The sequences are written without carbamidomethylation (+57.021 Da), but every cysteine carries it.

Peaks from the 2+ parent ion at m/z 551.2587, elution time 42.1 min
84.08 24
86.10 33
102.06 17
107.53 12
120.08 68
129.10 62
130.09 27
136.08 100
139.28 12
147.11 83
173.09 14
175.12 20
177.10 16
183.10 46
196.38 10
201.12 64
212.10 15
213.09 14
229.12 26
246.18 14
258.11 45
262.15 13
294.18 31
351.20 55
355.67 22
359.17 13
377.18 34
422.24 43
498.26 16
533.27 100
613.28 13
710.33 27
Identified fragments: 84.08 = imm(K-NH3), 102.06 = a1, 129.10 = y1-H2O, 130.09 = y1-NH3, 136.08 = imm(Y), 147.11 = y1, 201.12 = a2, 229.12 = b2, 355.67 = y6++, 498.26 = y4, 613.28 = y5, 710.33 = y6
Likeliest peptide: EVYPDYTSK, probability 99%
Elemental formula: C50H72N10O18
Monoisotopic mass: 1100.5026 Da
Mass error: +0.2 ppm
Explained intensity: 44%
From protein: Glycosyl transferase, group 1 family protein (SPD_1200, A0A0H2ZP56)
Protein positions: 162-170
Taxon: Streptococcus pneumoniae
Residues the ladder does not order: E1-V2, Y6-S8

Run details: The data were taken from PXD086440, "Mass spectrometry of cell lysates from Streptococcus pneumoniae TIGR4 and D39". The study covers Streptococcus pneumoniae TIGR4 and Streptococcus pneumoniae D39. The sample was digested using trypsin. These spectra were measured on Q Exactive HF.